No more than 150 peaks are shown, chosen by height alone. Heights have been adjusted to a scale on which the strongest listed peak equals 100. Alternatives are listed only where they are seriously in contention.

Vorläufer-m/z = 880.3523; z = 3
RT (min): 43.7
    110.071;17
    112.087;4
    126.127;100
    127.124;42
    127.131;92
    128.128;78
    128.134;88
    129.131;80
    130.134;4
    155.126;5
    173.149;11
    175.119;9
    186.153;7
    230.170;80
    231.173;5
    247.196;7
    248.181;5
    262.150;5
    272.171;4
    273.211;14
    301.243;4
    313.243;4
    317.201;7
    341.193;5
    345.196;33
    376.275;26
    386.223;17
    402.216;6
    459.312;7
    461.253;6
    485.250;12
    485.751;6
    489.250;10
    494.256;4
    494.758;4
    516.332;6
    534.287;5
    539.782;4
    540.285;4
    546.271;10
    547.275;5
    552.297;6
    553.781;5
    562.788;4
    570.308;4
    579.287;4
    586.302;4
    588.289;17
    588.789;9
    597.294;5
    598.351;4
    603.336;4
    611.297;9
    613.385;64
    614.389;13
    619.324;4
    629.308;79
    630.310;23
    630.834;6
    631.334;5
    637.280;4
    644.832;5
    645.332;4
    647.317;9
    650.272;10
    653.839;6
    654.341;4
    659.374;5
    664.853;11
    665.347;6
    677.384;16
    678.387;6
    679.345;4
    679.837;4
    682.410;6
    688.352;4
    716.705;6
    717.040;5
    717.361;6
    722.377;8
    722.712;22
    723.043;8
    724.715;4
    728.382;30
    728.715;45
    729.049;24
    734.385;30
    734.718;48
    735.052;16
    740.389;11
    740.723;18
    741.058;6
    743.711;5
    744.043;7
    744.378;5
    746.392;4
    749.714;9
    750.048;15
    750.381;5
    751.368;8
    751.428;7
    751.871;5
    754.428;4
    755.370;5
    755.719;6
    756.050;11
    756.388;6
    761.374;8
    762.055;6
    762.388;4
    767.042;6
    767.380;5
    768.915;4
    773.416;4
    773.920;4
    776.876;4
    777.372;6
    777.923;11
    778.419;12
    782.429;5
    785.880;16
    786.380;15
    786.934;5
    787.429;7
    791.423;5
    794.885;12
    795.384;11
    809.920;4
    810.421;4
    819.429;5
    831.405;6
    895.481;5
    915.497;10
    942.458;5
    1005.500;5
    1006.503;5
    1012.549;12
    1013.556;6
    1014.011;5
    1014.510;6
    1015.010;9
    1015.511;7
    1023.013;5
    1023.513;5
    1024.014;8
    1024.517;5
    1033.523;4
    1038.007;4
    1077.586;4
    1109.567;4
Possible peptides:
  [TMT6plex]-DGSGTPSRHS[Phospho]LS[Phospho]GS[Phospho]S[Phospho]PGM[Oxidation]K[TMT6plex] | 0.45
  [TMT6plex]-DGSGTPS[Phospho]RHSLS[Phospho]GS[Phospho]S[Phospho]PGM[Oxidation]K[TMT6plex] | 0.40
  [TMT6plex]-DGSGT[Phospho]PSRHSLS[Phospho]GS[Phospho]S[Phospho]PGM[Oxidation]K[TMT6plex] | 0.10
The fragments leave the site open.
Protein: Serine/arginine repetitive matrix protein 2 (SRRM2, Q9UQ35); Species: Homo sapiens
Peak annotations (top candidate):
reporter	126.13
reporter	127.13
reporter	128.13
tag ion	230.17
reporter	129.13
b5-18	629.31
reporter	128.13
y4-64	613.39
reporter	127.12
b1	345.20
y1	376.28
b5-18+i	630.31
immonium H	110.07
y4	677.38
y4-64+i	614.39
b8-18^2	485.25
b3	489.25
b4	546.27
b5	647.32
a1	317.20
y2-64	459.31
y4+i	678.39
y3-64	516.33
b2	402.22
b7	831.41
b8-18^2+i	485.75
a3	461.25
b11-98^2	653.84
internal-PSR	341.19
b10-98^2	597.29
b4+i	547.28
y4-18	659.37
tag ion+i	231.17
b9-18^2	553.78
b8^2	494.26
reporter	130.13
immonium R-17	112.09
b11-98^2+i	654.34
a5	619.32
b9^2	562.79
b8^2+i	494.76
b10-18^2	637.28

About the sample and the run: The sample under study is from Homo sapiens. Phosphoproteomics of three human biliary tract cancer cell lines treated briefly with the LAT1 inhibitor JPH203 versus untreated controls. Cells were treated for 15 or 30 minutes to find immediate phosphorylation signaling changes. The sample: material: biliary tract cancer cells; strain: KKU-100; time: 15 min; extract: Fe(III)-IMAC phosphopeptide enrichment. Digestion: trypsin. Source instrument: Q Exactive.